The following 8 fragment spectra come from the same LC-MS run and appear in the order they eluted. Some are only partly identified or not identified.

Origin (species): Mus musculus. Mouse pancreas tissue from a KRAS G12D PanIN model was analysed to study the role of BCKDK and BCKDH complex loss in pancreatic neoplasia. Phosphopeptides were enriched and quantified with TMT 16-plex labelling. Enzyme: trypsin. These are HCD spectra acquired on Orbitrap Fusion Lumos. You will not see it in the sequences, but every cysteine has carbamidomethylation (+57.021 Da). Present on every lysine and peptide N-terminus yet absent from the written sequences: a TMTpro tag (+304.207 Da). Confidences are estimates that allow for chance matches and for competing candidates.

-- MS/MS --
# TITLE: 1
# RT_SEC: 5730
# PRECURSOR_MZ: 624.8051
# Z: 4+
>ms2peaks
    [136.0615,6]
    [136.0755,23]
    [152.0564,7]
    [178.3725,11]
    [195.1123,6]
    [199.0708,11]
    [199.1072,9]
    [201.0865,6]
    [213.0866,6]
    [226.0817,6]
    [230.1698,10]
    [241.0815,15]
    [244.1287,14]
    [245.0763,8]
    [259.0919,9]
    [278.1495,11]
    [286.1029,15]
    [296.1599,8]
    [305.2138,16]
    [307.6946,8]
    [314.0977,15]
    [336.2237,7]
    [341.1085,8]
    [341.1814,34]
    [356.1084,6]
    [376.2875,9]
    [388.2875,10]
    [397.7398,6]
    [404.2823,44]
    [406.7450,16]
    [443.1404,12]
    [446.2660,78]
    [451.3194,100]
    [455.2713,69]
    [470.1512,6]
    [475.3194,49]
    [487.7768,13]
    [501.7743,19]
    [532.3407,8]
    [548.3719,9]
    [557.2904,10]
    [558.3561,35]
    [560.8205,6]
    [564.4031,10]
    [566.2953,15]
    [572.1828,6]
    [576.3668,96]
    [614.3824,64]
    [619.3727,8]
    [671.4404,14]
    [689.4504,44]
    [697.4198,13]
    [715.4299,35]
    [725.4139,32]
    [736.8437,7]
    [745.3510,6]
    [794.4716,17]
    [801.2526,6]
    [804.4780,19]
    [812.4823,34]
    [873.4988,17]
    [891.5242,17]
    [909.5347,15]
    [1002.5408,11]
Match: VATLN[Deamidated]S[Phospho]EEENDPPTYK (confidence 0.90)
Molecular formula: C93[13C]14H169N20[15N]4O41P
Precursor mass error: -2.1 ppm
Bonds covered: 10 of 15
Protein match: Vigilin (Hdlbp, Q8VDJ3)
Ions assigned: 136.08: immonium Y | 195.11: internal PP | 199.11: internal PT | 213.09: internal DP | 241.08: internal EE-18 | 259.09: internal EE | 278.15: internal PPT-18 | 296.16: internal PPT | 305.21: tag ion | 307.69: y2^2 | 376.29: a1 | 397.74: y4-18^2 | 404.28: b1 | 406.75: y4^2 | 446.27: y5-18^2 | 451.32: y1 | 455.27: y5^2 | 475.32: b2 | 548.37: a3 | 558.36: b3-18 | 576.37: b3 | 614.38: y2 | 671.44: b4-18 | 689.45: b4 | 697.42: y3-18 | 715.43: y3 | 794.47: y4-18 | 804.48: b5 | 812.48: y4 | 873.50: b6-98 | 891.52: y5-18 | 909.53: y5 | 1002.54: b7-98

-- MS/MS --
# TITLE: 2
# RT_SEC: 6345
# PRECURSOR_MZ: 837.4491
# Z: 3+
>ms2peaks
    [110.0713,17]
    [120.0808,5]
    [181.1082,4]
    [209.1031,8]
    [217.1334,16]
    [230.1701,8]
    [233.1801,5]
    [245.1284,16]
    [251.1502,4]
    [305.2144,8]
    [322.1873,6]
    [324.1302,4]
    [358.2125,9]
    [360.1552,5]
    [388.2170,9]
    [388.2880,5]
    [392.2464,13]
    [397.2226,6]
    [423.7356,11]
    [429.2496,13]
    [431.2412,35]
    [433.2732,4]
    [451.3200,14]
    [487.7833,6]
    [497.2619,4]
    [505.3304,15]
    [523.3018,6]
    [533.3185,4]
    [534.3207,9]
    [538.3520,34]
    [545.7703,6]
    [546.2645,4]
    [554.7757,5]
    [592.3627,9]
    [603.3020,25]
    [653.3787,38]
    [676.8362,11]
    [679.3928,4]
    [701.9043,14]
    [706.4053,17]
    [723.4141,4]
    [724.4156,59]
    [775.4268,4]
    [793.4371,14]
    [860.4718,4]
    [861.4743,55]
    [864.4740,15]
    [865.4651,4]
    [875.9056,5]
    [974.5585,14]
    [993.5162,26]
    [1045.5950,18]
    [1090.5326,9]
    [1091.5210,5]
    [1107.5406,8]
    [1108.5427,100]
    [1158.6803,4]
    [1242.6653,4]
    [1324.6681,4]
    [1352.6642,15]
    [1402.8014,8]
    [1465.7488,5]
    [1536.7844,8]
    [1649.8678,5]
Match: SISNSAEDPFIAIHADSK (confidence 0.99)
Molecular formula: C98[13C]14H178N24[15N]4O36
Precursor mass error: -2.2 ppm
Bonds covered: 16 of 17
Ions assigned: 110.07: immonium H | 120.08: immonium F | 181.11: internal HA-28 | 209.10: internal HA | 217.13: internal PF-28 | 245.13: internal PF | 251.15: internal IH | 305.21: tag ion | 322.19: internal AIH | 324.13: internal HAD | 358.21: internal PFI | 360.16: internal DPF | 392.25: b1 | 429.25: internal PFIA | 431.24: y5^2 | 451.32: y1 | 487.78: y6^2 | 505.33: b2 | 523.30: y7^2 | 538.35: y2 | 592.36: b3 | 653.38: y3 | 679.39: internal PFIAIH | 701.90: y10^2 | 706.41: b4 | 724.42: y4 | 775.43: b5-18 | 793.44: b5 | 861.47: y5 | 864.47: b6 | 974.56: y6 | 993.52: b7 | 1045.60: y7 | 1090.53: b8-18 | 1091.52: b8-17 | 1108.54: b8 | 1158.68: y8 | 1324.67: a10 | 1352.66: b10 | 1402.80: y10 | 1465.75: b11 | 1536.78: b12 | 1649.87: b13

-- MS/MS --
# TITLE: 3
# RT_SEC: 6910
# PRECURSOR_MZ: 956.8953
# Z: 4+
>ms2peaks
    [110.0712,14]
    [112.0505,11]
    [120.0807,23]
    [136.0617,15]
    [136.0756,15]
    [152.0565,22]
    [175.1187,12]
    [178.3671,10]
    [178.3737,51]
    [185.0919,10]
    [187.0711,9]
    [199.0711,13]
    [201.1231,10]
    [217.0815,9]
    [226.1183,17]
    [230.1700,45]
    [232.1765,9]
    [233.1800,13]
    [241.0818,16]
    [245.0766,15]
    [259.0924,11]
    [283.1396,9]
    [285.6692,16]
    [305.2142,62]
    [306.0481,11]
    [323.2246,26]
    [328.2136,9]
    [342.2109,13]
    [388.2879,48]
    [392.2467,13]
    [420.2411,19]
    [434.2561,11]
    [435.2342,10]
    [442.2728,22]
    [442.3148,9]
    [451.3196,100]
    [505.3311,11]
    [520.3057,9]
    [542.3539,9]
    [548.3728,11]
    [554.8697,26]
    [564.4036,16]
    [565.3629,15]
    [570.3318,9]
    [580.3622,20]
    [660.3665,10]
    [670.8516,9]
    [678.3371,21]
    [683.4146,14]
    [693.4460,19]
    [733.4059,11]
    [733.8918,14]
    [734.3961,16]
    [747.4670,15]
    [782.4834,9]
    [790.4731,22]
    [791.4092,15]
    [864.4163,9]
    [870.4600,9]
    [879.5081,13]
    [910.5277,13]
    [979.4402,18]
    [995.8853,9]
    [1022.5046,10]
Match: HQIVCINNDLS[Phospho]EEES[Phospho]DDES[Phospho]EEDEIK (confidence 0.60)
Ions assigned: 110.07: immonium H | 285.67: b2^2 | 305.21: tag ion | 342.21: b3^2 | 442.27: b1 | 451.32: y1 | 564.40: y2 | 570.33: b2 | 683.41: b3 | 693.45: y3 | 782.48: b4

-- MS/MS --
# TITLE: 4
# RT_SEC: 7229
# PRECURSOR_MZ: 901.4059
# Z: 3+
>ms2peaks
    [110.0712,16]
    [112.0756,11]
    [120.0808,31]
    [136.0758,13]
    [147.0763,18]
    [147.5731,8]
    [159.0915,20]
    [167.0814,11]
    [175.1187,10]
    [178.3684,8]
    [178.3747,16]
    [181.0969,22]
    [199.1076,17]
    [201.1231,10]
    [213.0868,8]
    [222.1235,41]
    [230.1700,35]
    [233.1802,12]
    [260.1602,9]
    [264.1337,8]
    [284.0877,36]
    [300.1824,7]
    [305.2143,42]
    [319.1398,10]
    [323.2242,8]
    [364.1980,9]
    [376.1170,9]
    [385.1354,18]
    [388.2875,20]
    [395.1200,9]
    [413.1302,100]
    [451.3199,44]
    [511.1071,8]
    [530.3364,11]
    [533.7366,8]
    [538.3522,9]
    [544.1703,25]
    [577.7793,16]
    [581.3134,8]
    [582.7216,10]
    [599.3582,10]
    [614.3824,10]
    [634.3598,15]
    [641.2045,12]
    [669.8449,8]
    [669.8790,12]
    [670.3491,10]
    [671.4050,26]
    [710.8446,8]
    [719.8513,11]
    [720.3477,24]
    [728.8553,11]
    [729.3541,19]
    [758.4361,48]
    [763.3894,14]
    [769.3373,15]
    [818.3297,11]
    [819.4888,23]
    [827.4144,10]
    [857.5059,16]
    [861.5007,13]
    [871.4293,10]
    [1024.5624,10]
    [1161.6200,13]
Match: VTLQDYHLPDS[Phospho]DEDEETAIQ (confidence 0.20); VTLQDYHLPDSDEDEET[Phospho]AIQ (confidence 0.20)
Ions assigned (best match): 110.07: immonium H | 136.08: immonium Y | 147.08: y1 | 260.16: y2 | 305.21: tag ion | 581.31: b7^2 | 861.50: b5 | 1024.56: b6 | 1161.62: b7

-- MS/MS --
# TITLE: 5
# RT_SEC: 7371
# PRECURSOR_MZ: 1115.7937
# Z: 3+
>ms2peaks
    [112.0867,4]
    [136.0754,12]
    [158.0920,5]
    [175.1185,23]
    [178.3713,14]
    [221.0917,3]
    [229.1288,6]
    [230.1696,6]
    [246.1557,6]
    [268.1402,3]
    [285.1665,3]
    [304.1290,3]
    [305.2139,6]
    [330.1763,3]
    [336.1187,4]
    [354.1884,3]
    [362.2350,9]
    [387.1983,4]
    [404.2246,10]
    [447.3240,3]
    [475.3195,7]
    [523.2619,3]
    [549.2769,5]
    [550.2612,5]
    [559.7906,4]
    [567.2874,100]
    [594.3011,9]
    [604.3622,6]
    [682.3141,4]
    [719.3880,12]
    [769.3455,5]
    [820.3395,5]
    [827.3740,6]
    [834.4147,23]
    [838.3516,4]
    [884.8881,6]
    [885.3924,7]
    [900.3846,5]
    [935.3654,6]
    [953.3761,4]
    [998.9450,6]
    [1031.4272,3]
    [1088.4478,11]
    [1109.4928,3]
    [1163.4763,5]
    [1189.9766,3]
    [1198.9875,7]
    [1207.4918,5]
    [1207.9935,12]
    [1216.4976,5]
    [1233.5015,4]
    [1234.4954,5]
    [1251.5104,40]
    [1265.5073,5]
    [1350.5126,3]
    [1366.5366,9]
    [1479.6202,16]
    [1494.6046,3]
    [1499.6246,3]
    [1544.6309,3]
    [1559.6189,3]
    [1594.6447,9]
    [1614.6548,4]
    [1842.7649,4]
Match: GLEDDQRS[Phospho]MGYDDLDYGMMSDYGTAR (confidence 0.99)
Molecular formula: C129[13C]7H207N34[15N]2O54PS3
Precursor mass error: -1.2 ppm
Bonds covered: 19 of 25
Ions assigned: 112.09: immonium R-17 | 136.08: immonium Y | 158.09: y1-17 | 175.12: y1 | 221.09: internal GY | 229.13: y2-17 | 246.16: y2 | 285.17: internal QR | 305.21: tag ion | 330.18: y3-17 | 336.12: internal GYD | 362.24: b1 | 387.20: y4-17 | 404.22: y4 | 447.32: a2 | 475.32: b2 | 549.28: y5-18 | 550.26: y5-17 | 559.79: b7^2 | 567.29: y5 | 594.30: b8-98^2 | 604.36: b3 | 682.31: y6 | 719.39: b4 | 769.35: y7 | 827.37: b12-98^2 | 834.41: b5 | 884.89: b13-98^2 | 885.39: b13-98^2 iso1 | 900.38: y8 | 998.95: b15-98^2 | 1031.43: y9 | 1088.45: y10 | 1207.49: y21-98^2 | 1207.99: y21-98^2 iso1 | 1233.50: y11-18 | 1234.50: y11-17 | 1251.51: y11 | 1366.54: y12 | 1479.62: y13 | 1594.64: y14

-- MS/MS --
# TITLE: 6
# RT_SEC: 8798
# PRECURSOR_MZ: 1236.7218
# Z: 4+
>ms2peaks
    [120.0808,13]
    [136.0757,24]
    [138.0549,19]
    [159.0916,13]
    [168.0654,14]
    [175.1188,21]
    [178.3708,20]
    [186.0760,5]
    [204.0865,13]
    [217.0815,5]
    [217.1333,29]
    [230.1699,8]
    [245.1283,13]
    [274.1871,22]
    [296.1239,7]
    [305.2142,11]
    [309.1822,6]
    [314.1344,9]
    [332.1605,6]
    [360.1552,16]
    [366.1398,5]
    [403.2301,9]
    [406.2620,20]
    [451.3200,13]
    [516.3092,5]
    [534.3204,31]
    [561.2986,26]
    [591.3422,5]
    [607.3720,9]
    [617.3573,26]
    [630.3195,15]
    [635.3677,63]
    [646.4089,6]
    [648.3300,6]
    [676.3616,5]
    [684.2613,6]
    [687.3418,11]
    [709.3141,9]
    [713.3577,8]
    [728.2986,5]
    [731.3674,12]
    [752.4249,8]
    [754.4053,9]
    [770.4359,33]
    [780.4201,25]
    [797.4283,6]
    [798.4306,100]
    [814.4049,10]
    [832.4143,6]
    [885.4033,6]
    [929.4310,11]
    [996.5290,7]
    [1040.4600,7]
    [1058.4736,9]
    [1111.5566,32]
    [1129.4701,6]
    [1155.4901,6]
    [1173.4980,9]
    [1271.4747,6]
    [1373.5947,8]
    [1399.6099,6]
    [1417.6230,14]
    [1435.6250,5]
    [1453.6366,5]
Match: TQTYPTDWS[Phospho]DDES[Phospho]NNPFSSTDANGDSNPFDEDTTS[Phospho]GTEVR (confidence 0.30); TQTYPTDWS[Phospho]DDESNNPFS[Phospho]STDANGDSNPFDEDTTS[Phospho]GTEVR (confidence 0.30); TQTYPTDWSDDES[Phospho]NNPFS[Phospho]STDANGDSNPFDEDTTS[Phospho]GTEVR (confidence 0.20)
Protein match: Protein kinase C and casein kinase substrate in neurons protein 2 (Pacsin2, Q9WVE8)
Ions assigned (best match): 120.08: immonium F | 136.08: immonium Y | 159.09: immonium W | 175.12: y1 | 217.08: internal TD | 217.13: internal PF-28 | 245.13: internal PF | 274.19: y2 | 296.12: internal PTD-18 | 305.21: tag ion | 314.13: internal PTD | 332.16: internal PFS | 360.16: internal PFD | 403.23: y3 | 406.26: b1 | 516.31: b2-18 | 534.32: b2 | 561.30: y5 | 607.37: a3 | 617.36: b3-18 | 630.32: y6-98 | 635.37: b3 | 728.30: y6 | 731.37: y7-98 | 770.44: a4 | 780.42: b4-18 | 798.43: b4 | 832.41: y8-98 | 996.53: b6 | 1111.56: b7 | 1271.47: y11-18 | 1435.63: y13-98

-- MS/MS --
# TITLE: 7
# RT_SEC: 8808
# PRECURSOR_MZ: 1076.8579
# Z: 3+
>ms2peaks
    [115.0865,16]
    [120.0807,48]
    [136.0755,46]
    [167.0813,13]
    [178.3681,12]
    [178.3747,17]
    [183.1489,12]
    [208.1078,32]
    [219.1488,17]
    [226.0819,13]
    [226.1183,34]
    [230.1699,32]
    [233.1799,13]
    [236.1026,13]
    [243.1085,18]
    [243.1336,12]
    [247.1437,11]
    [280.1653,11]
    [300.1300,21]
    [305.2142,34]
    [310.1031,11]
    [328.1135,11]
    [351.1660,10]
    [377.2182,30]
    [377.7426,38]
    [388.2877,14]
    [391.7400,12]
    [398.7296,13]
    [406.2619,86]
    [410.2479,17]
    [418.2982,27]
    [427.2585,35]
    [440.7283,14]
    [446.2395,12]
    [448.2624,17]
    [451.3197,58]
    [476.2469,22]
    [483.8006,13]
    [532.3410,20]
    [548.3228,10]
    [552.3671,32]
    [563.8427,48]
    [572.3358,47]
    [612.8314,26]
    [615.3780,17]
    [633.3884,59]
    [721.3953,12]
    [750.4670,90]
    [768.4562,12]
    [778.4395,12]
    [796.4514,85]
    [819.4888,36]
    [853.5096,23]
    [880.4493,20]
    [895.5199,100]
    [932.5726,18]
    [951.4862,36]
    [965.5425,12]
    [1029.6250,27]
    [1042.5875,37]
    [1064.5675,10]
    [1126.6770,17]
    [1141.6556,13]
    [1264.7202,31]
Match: TPS[Phospho]PLALEDTVELSS[Phospho]PPLS[Phospho]PTTK (confidence 0.55); TPS[Phospho]PLALEDT[Phospho]VELSSPPLS[Phospho]PTTK (confidence 0.20); TPS[Phospho]PLALEDTVELS[Phospho]SPPLS[Phospho]PTTK (confidence 0.20)
Protein match: Lymphocyte-specific protein 1 (Lsp1, P19973)
Ions assigned (best match): 305.21: tag ion | 406.26: b1 | 410.25: y5-98^2 | 451.32: y1 | 552.37: y2 | 563.84: y8-98^2 | 572.34: b3-98 | 612.83: y8^2 | 750.47: y4 | 819.49: y5-98 | 853.51: b6-98 | 880.45: b5 | 932.57: y6-98 | 951.49: b6 | 1029.63: y7-98 | 1064.57: b7 | 1126.68: y8-98

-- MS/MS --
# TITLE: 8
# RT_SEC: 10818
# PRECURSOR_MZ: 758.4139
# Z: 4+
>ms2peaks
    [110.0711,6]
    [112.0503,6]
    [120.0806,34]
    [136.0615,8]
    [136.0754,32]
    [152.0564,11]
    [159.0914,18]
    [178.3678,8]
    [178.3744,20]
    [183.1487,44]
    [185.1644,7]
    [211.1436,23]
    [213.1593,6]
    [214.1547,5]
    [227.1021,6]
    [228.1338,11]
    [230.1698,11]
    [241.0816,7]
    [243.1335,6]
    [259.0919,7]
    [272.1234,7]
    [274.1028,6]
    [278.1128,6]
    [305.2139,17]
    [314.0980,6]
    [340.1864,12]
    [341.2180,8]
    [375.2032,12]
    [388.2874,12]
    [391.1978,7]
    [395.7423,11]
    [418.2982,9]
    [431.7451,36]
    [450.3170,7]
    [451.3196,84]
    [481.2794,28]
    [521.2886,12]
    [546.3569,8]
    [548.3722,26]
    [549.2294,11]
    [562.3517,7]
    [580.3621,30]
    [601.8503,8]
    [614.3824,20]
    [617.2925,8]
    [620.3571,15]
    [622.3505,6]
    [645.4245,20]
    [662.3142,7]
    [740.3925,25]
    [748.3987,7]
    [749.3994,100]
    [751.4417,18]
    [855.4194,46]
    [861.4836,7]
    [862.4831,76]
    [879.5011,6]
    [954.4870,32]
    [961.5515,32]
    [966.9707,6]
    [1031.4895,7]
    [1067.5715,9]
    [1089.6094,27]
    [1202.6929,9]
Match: SEVELVQIVIDGVNYLVDCEK isolated at M+1 (confidence 0.98)
Molecular formula: C122[13C]14H223N27[15N]4O43S
Bonds covered: 13 of 20
Protein match: Creatine kinase S-type, mitochondrial (Ckmt2, Q6P8J7)
Ions assigned: 136.08: immonium Y | 185.16: internal LV-28 | 213.16: internal LV | 228.13: internal VQ | 243.13: internal EL | 272.12: internal DGV | 278.11: internal NY | 305.21: tag ion | 341.22: internal LVQ | 391.20: internal NYL | 451.32: y1 | 521.29: b2 | 562.35: y2-18 | 580.36: y2 | 620.36: b3 | 740.39: y3 | 749.40: b4 | 855.42: y4 | 862.48: b5 | 954.49: y5 | 961.55: b6 | 1067.57: y6 | 1089.61: b7 | 1202.69: b8